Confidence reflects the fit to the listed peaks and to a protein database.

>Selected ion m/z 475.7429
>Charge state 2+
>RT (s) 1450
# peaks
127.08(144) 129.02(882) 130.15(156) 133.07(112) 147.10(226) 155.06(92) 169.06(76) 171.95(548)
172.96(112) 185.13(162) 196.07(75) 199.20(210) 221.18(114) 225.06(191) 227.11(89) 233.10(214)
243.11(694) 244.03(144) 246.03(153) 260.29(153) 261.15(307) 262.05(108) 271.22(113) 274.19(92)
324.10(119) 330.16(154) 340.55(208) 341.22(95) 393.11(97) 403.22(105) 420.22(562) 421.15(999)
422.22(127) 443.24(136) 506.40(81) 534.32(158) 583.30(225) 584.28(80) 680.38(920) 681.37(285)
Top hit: GGGVPYC(cam)LK
Estimated confidence: 99%
Not ruled out: none found
Modifications: carbamidomethylation on C7
Theoretical neutral mass: 949.4691 Da
Matched intensity: 43%
Cleavages seen: 6 of 8
Measured neutral mass: 949.471 Da
Order taken from the database: none
Peak labels:
  680.38 y5
  129.02 y1-H2O
  420.22 y3
  171.95 b3
  681.37 y5 13C
  147.10 y1
  583.30 y4
  260.29 y2
  271.22 b4
  403.22 y3-NH3
  584.28 y4 13C

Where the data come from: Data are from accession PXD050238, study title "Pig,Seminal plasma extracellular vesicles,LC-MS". The sample was prepared from Sus scrofa domesticus. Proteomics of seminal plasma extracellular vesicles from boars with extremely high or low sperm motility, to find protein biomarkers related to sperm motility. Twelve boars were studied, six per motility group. Conditions of this sample: strain: Yorkshire; material: seminal plasma extracellular vesicles; extract: ultracentrifugation-isolated vesicles, urea lysis, FASP trypsin digest. Digestion of the proteins employed trypsin. These are HCD spectra acquired on Orbitrap Fusion. The fragment scans are low resolution (about ±0.5 m/z).